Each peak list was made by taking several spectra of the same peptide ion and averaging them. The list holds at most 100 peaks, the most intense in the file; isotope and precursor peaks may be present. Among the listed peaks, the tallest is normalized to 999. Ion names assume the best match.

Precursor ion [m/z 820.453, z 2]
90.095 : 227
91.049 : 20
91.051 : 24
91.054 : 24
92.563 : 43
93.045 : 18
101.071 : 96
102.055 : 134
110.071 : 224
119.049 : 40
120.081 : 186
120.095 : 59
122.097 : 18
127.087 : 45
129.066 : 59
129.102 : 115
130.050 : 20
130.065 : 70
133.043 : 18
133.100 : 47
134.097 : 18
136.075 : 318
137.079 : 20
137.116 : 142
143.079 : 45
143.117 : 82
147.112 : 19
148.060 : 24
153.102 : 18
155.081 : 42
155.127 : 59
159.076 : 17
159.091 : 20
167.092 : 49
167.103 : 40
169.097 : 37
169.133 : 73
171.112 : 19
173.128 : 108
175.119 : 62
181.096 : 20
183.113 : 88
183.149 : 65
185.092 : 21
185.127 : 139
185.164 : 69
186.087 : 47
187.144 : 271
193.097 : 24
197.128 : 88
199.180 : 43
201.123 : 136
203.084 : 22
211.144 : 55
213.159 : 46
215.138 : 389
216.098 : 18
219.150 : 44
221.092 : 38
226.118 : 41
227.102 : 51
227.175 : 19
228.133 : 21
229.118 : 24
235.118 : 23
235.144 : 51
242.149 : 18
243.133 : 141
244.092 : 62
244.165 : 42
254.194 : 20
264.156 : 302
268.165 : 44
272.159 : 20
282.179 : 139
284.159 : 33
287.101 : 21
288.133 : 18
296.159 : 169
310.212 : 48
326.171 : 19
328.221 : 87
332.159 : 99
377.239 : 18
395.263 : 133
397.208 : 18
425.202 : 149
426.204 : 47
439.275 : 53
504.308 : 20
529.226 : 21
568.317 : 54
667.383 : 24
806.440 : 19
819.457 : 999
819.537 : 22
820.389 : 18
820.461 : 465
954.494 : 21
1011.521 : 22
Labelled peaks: y1 at 155.127, y2 at 254.194, y4 at 439.275, y5 at 568.317, y6 at 667.383, y9 at 954.494, y10 at 1011.521, b2 at 215.138, b3 at 328.221, y1-H2O at 137.116, b2-H2O at 197.128, b3-H2O at 310.212, a2 at 187.144, prec^2 at 820.461, immonium E at 102.055
What it could be:
1. TLLVTTGSEAVENAVK[Label:13C(6)15N(2)] | confident
Matched intensity: 24% | Bond coverage: 9 of 15 | Source protein: 4-aminobutyrate aminotransferase GabT (gabT, P22256) | Residues: 105-120 | Organism: Escherichia coli | Residues the ladder does not order: T1-L2, V4-T6, S8-A10, N13-A14

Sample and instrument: The sample was taken from Escherichia coli. Tandem mass spectra were obtained by HCD.